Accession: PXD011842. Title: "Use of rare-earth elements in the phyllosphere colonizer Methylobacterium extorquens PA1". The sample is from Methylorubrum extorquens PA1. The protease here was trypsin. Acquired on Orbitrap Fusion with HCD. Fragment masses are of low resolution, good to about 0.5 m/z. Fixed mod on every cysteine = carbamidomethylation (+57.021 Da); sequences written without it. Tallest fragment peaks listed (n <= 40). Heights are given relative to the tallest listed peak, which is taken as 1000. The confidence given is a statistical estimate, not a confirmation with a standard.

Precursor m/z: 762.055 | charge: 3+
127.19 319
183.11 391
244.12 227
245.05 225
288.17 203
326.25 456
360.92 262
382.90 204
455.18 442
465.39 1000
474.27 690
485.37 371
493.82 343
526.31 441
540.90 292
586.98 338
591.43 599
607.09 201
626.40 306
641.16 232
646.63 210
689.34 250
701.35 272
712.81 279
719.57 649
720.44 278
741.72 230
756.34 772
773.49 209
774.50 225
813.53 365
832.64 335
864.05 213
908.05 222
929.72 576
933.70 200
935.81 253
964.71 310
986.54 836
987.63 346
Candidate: IM(+15.99)NVIGEPIDEAGPIQSDTLR (0.90)
Mods: oxidation on M2
Share of listed intensity explained: 51%
Backbone bonds with an ion: 8 of 20
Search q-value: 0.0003
Taxon: Methylorubrum extorquens
Precursor neutral mass: 2283.143 Da
Residues whose order the peaks leave open: I1-V4, I5-E7, P8-A12, S17-T19, L20-R21
Explained peaks: 465.39 -> y8(2+), 986.54 -> y9, 474.27 -> b4, 719.57 -> y6, 591.43 -> y5, 929.72 -> y8, 987.63 -> y9 M+1, 493.82 -> y9(2+), 832.64 -> y7, 626.40 -> b6-H2O, 540.90 -> b10-H2O(2+), 720.44 -> y6 M+1, 701.35 -> y6-H2O, 641.16 -> b12-H2O(2+), 774.50 -> b15-H2O(2+), 773.49 -> b7, 288.17 -> y2